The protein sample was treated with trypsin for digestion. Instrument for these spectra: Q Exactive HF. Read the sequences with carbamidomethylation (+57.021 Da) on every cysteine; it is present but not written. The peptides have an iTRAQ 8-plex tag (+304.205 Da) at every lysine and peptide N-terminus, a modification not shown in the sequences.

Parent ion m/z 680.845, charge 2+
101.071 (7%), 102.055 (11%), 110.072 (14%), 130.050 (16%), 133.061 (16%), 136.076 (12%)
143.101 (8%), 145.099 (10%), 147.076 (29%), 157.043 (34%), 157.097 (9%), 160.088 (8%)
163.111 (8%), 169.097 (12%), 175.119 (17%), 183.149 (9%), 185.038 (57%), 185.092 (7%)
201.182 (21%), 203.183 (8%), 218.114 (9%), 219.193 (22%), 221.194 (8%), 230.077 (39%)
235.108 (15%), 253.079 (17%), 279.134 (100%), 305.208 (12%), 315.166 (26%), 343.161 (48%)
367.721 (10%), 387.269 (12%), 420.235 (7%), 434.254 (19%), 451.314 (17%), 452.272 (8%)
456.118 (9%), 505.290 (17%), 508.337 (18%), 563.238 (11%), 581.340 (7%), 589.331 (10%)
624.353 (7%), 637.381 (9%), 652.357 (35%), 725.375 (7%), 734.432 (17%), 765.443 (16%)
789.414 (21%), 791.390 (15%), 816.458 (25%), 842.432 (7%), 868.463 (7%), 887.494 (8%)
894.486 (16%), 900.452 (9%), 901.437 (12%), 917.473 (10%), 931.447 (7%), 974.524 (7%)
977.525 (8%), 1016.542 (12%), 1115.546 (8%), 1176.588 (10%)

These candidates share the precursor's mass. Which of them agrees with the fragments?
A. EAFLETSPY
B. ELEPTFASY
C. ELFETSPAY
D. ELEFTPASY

Option A.

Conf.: very strong
What each peak is:
- 102.055: imm. E
- 136.076: imm. Y
- 279.134: y2
- 434.254: b1
- 505.290: b2
- 652.357: b3
- 765.443: b4
- 894.486: b5
- 977.525: b6-H2O